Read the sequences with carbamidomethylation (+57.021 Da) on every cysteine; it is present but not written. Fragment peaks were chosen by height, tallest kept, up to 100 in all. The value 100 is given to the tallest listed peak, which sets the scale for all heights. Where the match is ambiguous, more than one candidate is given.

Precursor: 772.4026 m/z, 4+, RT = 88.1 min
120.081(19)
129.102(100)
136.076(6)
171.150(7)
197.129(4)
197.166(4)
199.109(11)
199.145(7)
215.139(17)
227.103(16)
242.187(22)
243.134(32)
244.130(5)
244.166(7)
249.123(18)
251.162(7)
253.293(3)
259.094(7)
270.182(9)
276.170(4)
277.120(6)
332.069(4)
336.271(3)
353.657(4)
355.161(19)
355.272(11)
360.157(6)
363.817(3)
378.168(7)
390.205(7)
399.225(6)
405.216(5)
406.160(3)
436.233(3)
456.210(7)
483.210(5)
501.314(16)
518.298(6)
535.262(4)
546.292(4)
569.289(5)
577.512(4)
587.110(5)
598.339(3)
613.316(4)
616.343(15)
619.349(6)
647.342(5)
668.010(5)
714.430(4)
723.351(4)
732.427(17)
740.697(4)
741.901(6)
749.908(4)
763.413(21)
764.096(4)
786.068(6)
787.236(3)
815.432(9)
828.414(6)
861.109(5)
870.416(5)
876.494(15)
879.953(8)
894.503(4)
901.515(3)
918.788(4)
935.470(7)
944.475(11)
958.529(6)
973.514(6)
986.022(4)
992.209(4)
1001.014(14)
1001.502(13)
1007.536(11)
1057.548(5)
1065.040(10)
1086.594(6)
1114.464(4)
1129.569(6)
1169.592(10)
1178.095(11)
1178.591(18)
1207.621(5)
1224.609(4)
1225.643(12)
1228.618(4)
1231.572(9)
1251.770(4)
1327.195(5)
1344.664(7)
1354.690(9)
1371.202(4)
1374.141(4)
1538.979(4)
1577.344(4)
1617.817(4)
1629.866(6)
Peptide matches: {"IKIEFTPEQIEEFKEAFMLFDRTPK": "99%"}
PTMs: none; Calculated mass: 3085.5834 Da; Precursor mass error: -0.7 ppm; Intensity explained: 58%; Cleavages seen: 19 of 24; From protein: Myosin light chain 3 (MYL3, P08590); Location: 42-66; Residues the ladder does not order: I1-K2, E4-F5, A16-F17, R22-T23, P24-K25
Fragment matches:
ion	m/z
immonium F	120.081
y1-H2O	129.102
b2	242.187
y2	244.166
y4++	251.162
internal-PEQ	355.161
b3	355.272
internal-EFT-H2O	360.157
internal-EFT	378.168
internal-IEF	390.205
internal-EFK	405.216
internal-EEF	406.160
internal-TPEQ	456.210
y4	501.314
internal-KIEF	518.298
y9-NH3++	569.289
y5-H2O	598.339
y5	616.343
b6-H2O	714.430
b6	732.427
y12++	741.901
y6	763.413
y13++	815.432
y7	876.494
y14++	879.953
y15-H2O++	935.470
y15++	944.475
b8	958.529
y16++	1001.014
y8	1007.536
y17++	1065.040
b9	1086.594
y18++	1129.569
y19-NH3++	1169.592
y19++	1178.095
y19++ 13C	1178.591
y10-H2O	1207.621
y10	1225.643
y20++	1228.618
y11	1354.690
y13	1629.866

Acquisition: The sample was obtained from Homo sapiens. Conditions of this sample: clinical group: histologically normal; time: fetal; material: heart; extract: basic reversed-phase peptide fractionation; method: basic reversed-phase fractionation, LTQ Orbitrap Elite; fraction: 14. The digesting enzyme was trypsin. The experiment used HCD for fragmentation.